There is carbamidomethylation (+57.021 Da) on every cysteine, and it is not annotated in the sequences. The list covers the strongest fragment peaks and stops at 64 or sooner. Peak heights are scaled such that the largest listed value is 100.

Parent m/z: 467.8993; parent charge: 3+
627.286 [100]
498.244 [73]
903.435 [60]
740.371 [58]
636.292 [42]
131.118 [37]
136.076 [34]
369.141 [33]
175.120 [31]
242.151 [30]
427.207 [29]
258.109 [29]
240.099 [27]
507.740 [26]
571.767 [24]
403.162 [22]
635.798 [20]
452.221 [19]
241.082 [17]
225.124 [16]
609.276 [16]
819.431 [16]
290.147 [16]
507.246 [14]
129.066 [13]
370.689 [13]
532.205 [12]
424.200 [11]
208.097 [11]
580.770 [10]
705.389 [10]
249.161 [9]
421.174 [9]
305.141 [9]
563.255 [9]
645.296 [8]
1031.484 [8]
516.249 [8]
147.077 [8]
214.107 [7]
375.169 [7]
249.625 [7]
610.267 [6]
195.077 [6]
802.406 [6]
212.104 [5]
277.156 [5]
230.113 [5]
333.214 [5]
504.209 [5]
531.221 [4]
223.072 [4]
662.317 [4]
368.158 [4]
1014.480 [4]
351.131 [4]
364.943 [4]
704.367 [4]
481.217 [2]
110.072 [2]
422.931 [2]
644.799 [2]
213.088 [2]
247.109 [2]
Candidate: LQEQYLEAHDR 0.99
PTMs: none
Elemental formula: C60H92N18O21
Mass error: +5.4 ppm
Protein match: Nuclear autoantigenic sperm protein (NASP, P49321)
Location: 571-581
Protein's organism: Homo sapiens
Observed mass: 1400.676 Da
Order taken from the database: none
Annotated peaks:
627.286 [100] <y(5)+>
498.244 [73] <y(4)+>
903.435 [60] <y(7)+>
740.371 [58] <y(6)+>
636.292 [42] <y(10)-NH3++>
131.118 [37] <none>
136.076 [34] <immonium Y>
369.141 [33] <none>
175.120 [31] <y(1)+>
242.151 [30] <b(2)+>
427.207 [29] <y(3)+>
258.109 [29] <internal QE>
240.099 [27] <internal QE-H2O>
507.740 [26] <y(8)-NH3++>
571.767 [24] <y(9)-H2O++>
403.162 [22] <internal EQY-H2O>
635.798 [20] <y(10)-H2O++>
452.221 [19] <y(7)++>
241.082 [17] <none>
225.124 [16] <b(2)-NH3+>
609.276 [16] <y(5)-H2O+>
819.431 [16] <none>
290.147 [16] <y(2)+>
507.246 [14] <y(8)-H2O++>
129.066 [13] <none>
370.689 [13] <y(6)++>
532.205 [12] <none>
424.200 [11] <none>
208.097 [11] <none>
580.770 [10] <y(9)++>
705.389 [10] <none>
249.161 [9] <internal YL-CO>
421.174 [9] <internal EQY>
305.141 [9] <y(5)-H2O++>
563.255 [9] <none>
645.296 [8] <b(5)-NH3+>
1031.484 [8] <y(8)+>
516.249 [8] <y(8)++>
147.077 [8] <none>
214.107 [7] <y(3)++>
375.169 [7] <none>
249.625 [7] <y(4)++>
610.267 [6] <none>
195.077 [6] <none>
802.406 [6] <none>
212.104 [5] <none>
277.156 [5] <internal YL>
230.113 [5] <internal QE-CO>
333.214 [5] <none>
504.209 [5] <none>
531.221 [4] <none>
223.072 [4] <none>
662.317 [4] <b(5)+>
368.158 [4] <none>
1014.480 [4] <none>
351.131 [4] <none>
364.943 [4] <none>
704.367 [4] <none>
481.217 [2] <y(4)-NH3+>
110.072 [2] <immonium H>
422.931 [2] <none>
644.799 [2] <y(10)++>
213.088 [2] <none>
247.109 [2] <none>

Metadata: This one is from Homo sapiens. Fragmentation | HCD.